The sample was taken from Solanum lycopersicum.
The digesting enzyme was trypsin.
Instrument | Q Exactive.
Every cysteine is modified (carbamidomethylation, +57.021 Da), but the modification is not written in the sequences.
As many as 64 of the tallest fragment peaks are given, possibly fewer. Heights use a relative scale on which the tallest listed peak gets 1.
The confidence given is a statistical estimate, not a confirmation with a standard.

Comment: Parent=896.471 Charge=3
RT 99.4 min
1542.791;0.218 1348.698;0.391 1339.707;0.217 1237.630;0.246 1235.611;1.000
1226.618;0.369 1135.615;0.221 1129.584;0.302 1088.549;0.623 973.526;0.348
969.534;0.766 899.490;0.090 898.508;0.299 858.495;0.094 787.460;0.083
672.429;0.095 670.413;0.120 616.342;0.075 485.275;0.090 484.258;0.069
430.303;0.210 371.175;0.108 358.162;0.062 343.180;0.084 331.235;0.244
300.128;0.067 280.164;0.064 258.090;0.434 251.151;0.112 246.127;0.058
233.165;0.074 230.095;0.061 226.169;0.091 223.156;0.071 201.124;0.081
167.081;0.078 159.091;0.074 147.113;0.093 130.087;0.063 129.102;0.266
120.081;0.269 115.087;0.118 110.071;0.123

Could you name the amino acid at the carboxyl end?
Lysine, i.e. K.

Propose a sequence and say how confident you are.
* KVSLELGGNAPCIIFDDADLEVALK (confidence 0.99)

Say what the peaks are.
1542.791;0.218 [?] 1348.698;0.391 [y12] 1339.707;0.217 [b13] 1237.630;0.246 [?] 1235.611;1.000 [y11]
1226.618;0.369 [b12] 1135.615;0.221 [?] 1129.584;0.302 [?] 1088.549;0.623 [y10] 973.526;0.348 [y9]
969.534;0.766 [b10] 899.490;0.090 [?] 898.508;0.299 [b9] 858.495;0.094 [y8] 787.460;0.083 [y7]
672.429;0.095 [y6] 670.413;0.120 [b6] 616.342;0.075 [?] 485.275;0.090 [b10++] 484.258;0.069 [int PCII]
430.303;0.210 [y4] 371.175;0.108 [int PCI] 358.162;0.062 [int DLE] 343.180;0.084 [?] 331.235;0.244 [y3]
300.128;0.067 [?] 280.164;0.064 [?] 258.090;0.434 [int PC] 251.151;0.112 [?] 246.127;0.058 [?]
233.165;0.074 [?] 230.095;0.061 [int PC-CO] 226.169;0.091 [?] 223.156;0.071 [?] 201.124;0.081 [int SL]
167.081;0.078 [?] 159.091;0.074 [?] 147.113;0.093 [y1] 130.087;0.063 [y1-NH3] 129.102;0.266 [y1-H2O]
120.081;0.269 [imm F] 115.087;0.118 [?] 110.071;0.123 [?]

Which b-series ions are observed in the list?
b6, b9, b10, b12 and b13.

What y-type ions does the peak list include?
y1, y3, y4, y6, y7, y8, y9, y10, y11 and y12.

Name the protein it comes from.
Succinate-semialdehyde dehydrogenase (LeSSADH, B1Q3F8), residues 289 to 313.

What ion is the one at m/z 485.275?
The identity of the m/z 485.275 peak is b10++: the first 10 residues (KVSLELGGNA), charge 2+.